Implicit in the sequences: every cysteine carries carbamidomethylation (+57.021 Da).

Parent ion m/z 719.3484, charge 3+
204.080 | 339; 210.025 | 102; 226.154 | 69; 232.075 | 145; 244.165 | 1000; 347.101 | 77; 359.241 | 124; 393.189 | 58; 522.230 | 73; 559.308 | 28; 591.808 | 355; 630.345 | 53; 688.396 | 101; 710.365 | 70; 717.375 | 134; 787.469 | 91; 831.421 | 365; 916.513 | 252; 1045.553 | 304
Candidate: CADEFKVFTNINSATVDPK (fairly confident)
Mods: only the fixed ones | Calculated mass: 2155.0256 Da | Error: -1.0 ppm | Bond coverage: 7 of 18 | Taxon: Pseudomonas putida | Precursor neutral mass: 2155.023 Da | Residues whose order the peaks leave open: C1-A2, E4-I11, T15-D17, P18-K19
Fragment assignments:
mz,ion
204.080,a2+
226.154,y2-H2O+
232.075,b2+
244.165,y2+
347.101,b3+
559.308,y5+
630.345,y6+
717.375,y7+
831.421,y8+

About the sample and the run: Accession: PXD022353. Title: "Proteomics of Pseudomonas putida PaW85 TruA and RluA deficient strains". The origin of the sample is Pseudomonas putida KT2440. Conditions of this sample: strain: PaW85 (KT2440 isogenic); material: whole cells; genotype: rluA deletion; medium: M9 glucose + casamino acids; time: mid-log phase. Digestion: trypsin. For these measurements the instrument was LTQ Orbitrap XL.